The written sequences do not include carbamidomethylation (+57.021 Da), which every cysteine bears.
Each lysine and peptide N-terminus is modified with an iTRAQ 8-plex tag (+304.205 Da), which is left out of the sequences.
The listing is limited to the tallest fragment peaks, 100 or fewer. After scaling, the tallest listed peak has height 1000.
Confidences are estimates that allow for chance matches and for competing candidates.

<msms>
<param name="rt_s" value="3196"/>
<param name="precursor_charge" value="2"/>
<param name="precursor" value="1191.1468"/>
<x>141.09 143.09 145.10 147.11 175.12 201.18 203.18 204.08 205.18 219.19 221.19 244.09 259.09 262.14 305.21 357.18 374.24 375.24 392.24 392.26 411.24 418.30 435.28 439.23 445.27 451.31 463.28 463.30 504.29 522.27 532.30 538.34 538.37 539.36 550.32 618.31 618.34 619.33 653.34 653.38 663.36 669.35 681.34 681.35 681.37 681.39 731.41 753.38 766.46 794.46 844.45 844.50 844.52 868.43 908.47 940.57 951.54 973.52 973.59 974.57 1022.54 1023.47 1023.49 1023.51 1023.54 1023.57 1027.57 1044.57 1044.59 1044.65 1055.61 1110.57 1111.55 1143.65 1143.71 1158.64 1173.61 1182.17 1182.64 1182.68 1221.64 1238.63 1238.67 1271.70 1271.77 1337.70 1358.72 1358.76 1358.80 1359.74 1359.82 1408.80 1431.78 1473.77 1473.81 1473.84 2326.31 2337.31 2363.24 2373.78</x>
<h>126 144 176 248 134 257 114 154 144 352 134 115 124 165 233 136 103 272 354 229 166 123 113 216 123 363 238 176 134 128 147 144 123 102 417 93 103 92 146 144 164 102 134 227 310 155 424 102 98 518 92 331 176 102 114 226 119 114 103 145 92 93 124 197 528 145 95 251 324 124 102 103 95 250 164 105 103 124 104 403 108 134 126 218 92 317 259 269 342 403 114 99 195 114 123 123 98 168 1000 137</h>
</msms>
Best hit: SASMLNDSQVAEILNEISR (secure)
Modifications: only the fixed ones | Mass error: +24.3 ppm | Matched intensity: 26% | Bonds covered: 16 of 18 | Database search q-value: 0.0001 | Protein: Armadillo-like repeats domain-containing protein (Ahy_A08g040696, A0A445BZZ7) | Residues: 214-232 | Taxon: Arachis hypogaea | Measured neutral mass: 2380.279 Da | Order not shown by the fragments: L5-N6, I17-S18
Peak identities:
175.12 → y1
305.21 → whole tag
375.24 → y3
392.24 → b1
435.28 → a2
445.27 → b2-H2O
463.28 → b2
504.29 → y4
532.30 → b3-H2O
550.32 → b3
618.31 → y5
663.36 → b4-H2O
681.35 → b4
731.41 → y6
844.50 → y7
908.47 → b6
973.52 → y8
1023.51 → b7
1044.57 → y9
1143.65 → y10
1271.70 → y11
1358.72 → y12
1473.77 → y13

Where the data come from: In terms of species, the sample is from Arachis hypogaea. The sample: run type: fraction series; material: shell; extract: high-pH reversed-phase peptide fraction; itraq channels: mixed treatment conditions. Protease for the digest: trypsin. Mass spectrometer: TripleTOF 5600.